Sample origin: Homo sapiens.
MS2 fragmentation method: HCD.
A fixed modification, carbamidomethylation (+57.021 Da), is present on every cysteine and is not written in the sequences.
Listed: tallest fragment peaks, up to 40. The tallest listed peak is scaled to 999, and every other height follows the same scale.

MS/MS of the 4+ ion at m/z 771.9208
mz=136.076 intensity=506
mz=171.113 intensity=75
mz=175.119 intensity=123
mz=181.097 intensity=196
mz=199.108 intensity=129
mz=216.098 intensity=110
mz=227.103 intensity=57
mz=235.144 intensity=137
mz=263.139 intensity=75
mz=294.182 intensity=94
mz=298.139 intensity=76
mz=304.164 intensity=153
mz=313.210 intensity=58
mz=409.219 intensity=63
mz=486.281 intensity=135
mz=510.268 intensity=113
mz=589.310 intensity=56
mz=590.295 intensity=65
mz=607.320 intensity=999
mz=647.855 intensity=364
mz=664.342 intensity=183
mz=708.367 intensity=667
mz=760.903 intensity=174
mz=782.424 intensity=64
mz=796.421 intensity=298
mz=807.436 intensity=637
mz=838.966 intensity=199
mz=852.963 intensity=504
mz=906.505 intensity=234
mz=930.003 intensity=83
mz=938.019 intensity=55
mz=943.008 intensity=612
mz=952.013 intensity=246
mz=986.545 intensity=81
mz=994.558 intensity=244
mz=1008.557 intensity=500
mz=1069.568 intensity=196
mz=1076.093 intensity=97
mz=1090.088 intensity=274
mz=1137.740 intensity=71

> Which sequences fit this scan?
RRPPPAPAQPPEPEALPTIYVVTPTYAR
Estimated probability: 0.99

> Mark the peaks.
136.076 immonium Y | 171.113 PT-CO internal | 175.119 y1 | 181.097 PT-H2O internal | 199.108 PT internal | 227.103 PE internal | 235.144 YV-CO internal | 263.139 YV internal | 298.139 PEA internal | 304.164 y5^2 | 313.210 b2 | 409.219 y3 | 486.281 b9^2 | 510.268 y4 | 589.310 y5-H2O | 590.295 y5-NH3 | 607.320 y5 | 647.855 b12^2 | 708.367 y6 | 760.903 b14^2 | 796.421 b15^2 | 807.436 y7 | 852.963 b16^2 | 906.505 y8 | 943.008 b18-H2O^2 | 952.013 b18^2 | 1008.557 b19^2 | 1069.568 y9 | 1090.088 b20^2

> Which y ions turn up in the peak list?
y1, y3, y4, y5, y6, y7, y8 and y9.

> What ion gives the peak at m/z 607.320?
The peak at m/z 607.320 comes from y5, that is, the last 5 residues (PTYAR), charge 1+.